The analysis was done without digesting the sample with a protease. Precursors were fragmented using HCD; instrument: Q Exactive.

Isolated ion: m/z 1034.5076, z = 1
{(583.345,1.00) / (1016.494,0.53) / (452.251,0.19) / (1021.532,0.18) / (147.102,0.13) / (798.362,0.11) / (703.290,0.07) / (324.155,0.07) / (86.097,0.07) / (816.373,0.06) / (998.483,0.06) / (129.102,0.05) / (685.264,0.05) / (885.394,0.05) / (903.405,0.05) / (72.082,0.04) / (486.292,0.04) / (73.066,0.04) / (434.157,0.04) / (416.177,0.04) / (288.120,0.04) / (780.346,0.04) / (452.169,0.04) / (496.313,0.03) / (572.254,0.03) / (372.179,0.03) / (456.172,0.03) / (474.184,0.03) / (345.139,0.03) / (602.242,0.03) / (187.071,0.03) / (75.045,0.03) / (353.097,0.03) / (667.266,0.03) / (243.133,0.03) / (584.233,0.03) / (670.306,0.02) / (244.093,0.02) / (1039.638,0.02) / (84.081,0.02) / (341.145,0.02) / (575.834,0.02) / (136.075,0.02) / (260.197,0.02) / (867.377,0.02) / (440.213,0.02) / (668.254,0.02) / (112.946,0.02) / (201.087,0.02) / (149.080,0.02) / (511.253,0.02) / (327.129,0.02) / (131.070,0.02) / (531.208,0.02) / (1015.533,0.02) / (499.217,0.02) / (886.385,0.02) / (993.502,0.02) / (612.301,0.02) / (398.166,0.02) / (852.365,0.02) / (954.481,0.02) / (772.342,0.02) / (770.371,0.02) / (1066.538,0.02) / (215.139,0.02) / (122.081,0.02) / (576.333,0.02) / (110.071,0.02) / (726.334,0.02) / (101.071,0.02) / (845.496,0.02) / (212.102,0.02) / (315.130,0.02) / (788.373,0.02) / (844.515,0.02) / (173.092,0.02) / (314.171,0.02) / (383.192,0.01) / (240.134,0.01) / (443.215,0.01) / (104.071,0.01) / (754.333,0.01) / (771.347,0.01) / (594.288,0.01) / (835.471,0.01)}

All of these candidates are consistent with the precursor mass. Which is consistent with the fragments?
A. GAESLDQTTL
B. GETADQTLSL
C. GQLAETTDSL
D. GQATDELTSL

B, which is GETADQTLSL. The b and y ion matches total 2 for A, 7 for B, 2 for C and 3 for D.

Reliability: 90%
Peaks accounted for:
* 187.071 = b2
* 288.120 = b3
* 474.184 = b5
* 602.242 = b6
* 703.290 = b7
* 816.373 = b8
* 903.405 = b9
* 456.172 = b5-H2O
* 584.233 = b6-H2O
* 798.362 = b8-H2O
* 885.394 = b9-H2O
* 886.385 = b9-NH3
* 1016.494 = p-H2O
* 315.130 = internal-ADQ
* 327.129 = internal-DQT-H2O
* 345.139 = internal-DQT
* 416.177 = internal-TADQ
* 86.097 = imm. L/I
* 101.071 = imm. Q